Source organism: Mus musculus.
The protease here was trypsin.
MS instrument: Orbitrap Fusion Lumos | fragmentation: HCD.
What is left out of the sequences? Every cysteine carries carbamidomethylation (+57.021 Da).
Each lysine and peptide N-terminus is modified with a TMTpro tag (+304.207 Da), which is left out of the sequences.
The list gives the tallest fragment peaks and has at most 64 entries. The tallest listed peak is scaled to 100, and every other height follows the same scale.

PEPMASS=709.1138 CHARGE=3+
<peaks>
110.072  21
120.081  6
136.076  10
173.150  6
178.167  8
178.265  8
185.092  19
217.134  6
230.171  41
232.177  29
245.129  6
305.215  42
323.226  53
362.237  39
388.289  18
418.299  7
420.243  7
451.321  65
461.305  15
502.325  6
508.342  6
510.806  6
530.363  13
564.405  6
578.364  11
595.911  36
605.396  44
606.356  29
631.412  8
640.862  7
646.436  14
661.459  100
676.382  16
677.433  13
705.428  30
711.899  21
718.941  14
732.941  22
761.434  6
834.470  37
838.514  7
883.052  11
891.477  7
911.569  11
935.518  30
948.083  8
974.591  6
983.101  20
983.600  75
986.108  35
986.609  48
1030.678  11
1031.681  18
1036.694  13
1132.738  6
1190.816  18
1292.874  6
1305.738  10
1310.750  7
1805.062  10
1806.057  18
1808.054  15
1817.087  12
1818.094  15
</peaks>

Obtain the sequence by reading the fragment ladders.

Precursor m/z = 709.1138, charge = 3+, neutral mass = 2124.320 Da.

Take water plus a proton (19.018) as the start and read the y series from the C-terminus:
y1 451.321: +432.303 = K(+304.21)
y2 564.405: +113.084 = L/I
y3 661.459: +97.054 = P
y5 1190.816: +529.357 = a gap, perhaps K(+304.21) + P
The last y ion falls 934.51 short of MH+, which corresponds to a gap, left open

b ladder (N-terminus first), start = proton (1.007):
b1 362.237: +361.230 = G with the terminal +304.21
b3 606.356: +244.119 = a gap, perhaps F + P, or L/I + M
b4 705.428: +99.072 = V
b5 834.470: +129.042 = E
b6 935.518: +101.048 = T

Putting the steps together: G[244.119]VET[529.357]PLK. This is not a full sequence. L = Leu or Ile.

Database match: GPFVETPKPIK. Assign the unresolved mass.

244.119: PF, 244.121 by calculation
529.357: PK(tmtpro), 529.355 by calculation
Peptide mass: 2124.313 Da (calculated).

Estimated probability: 99%
Fragment annotation:
661.459,y3+
451.321,y1+
305.215,whole tag
362.237,b1+
834.470,b5+
595.911,y5++
935.518,b6+
705.428,b4+
606.356,b3+
732.941,b8++
1190.816,y5+
646.436,y6++
677.433,a4+
578.364,a3+
631.412,TPK internal
564.405,y2+
120.081,imm. F